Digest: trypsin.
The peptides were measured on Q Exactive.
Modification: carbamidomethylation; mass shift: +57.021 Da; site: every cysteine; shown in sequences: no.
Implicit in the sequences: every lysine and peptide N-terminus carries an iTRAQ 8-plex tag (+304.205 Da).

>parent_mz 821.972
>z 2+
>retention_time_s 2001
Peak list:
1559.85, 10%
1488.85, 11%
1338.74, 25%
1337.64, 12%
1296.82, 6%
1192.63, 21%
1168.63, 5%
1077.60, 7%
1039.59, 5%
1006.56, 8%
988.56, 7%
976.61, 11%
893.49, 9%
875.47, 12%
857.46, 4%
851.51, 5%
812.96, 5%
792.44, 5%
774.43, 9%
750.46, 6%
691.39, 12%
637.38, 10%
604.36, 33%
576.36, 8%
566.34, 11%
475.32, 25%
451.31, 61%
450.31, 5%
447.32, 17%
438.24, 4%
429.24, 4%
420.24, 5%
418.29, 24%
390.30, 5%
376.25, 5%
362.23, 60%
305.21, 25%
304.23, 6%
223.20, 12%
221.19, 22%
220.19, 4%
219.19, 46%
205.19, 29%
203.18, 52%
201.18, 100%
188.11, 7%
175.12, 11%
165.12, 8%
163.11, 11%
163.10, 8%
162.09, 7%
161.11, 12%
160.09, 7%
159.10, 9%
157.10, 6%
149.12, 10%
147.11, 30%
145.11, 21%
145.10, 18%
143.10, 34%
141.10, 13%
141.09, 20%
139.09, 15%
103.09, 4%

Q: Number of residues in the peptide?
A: Residue count: 10.

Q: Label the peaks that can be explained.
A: {"305.21": "tag ion", "362.23": "b1", "447.32": "a2", "451.31": "y1", "475.32": "b2", "566.34": "y2", "576.36": "a3", "604.36": "b3", "637.38": "y3", "691.39": "b4", "750.46": "y4", "774.43": "b5-H2O", "792.44": "b5", "812.96": "prec-H2O^2", "851.51": "y5", "875.47": "b6-H2O", "893.49": "b6", "988.56": "b7-H2O", "1006.56": "b7", "1039.59": "y7", "1077.60": "b8", "1168.63": "y8", "1192.63": "b9"}

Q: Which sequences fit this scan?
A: GLESTTLADK
Match confidence: confident, 99%

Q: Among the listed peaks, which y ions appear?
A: y1, y2, y3, y4, y5, y7 and y8.

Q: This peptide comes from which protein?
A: Cysteine and glycine-rich protein 1 (CSRP1, P21291), residues 152 to 161.

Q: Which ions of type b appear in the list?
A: b1, b2, b3, b4, b5, b6, b7, b8 and b9.

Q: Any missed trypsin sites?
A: Zero missed sites.